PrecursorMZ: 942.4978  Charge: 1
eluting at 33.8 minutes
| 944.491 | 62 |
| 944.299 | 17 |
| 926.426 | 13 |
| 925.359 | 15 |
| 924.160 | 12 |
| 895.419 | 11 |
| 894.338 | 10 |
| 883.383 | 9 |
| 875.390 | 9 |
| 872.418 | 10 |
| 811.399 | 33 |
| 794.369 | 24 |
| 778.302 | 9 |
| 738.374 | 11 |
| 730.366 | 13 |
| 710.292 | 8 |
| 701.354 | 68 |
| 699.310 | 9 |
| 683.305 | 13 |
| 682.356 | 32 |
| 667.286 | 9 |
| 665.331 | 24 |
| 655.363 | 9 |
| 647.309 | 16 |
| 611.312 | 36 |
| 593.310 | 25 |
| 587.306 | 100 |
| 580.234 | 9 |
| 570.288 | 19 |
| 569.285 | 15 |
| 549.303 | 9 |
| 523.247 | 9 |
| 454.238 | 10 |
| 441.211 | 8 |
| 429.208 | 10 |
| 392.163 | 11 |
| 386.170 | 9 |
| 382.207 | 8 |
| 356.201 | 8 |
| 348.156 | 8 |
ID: IQNPSAAEL
P(correct): 99%
Chemical formula: C40H67N11O15 | Calculated mass: 941.4818 Da | Error: +9.2 ppm | Cleavages seen: 5 of 8 | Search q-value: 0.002 | From protein: Epidermal growth factor receptor kinase substrate 8-like protein 2 (EPS8L2, Q9H6S3) | Position in protein: 335-343 | Taxon: Homo sapiens | Measured neutral mass: 941.491 Da | Residues the ladder does not order: I1-Q2, P4-A6
Annotated peaks:
y6 587.306
y7 701.354
b6 611.312
b8 811.399
b7 682.356
b6-H2O 593.310
b7-NH3 665.331
b8-NH3 794.369
y6-H2O 569.285
b5-NH3 523.247
b3 356.201

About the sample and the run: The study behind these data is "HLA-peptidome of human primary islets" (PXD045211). Source organism: Homo sapiens. Note that the peptides were measured with no protease digestion. Tandem mass spectra were obtained on timsTOF SCP.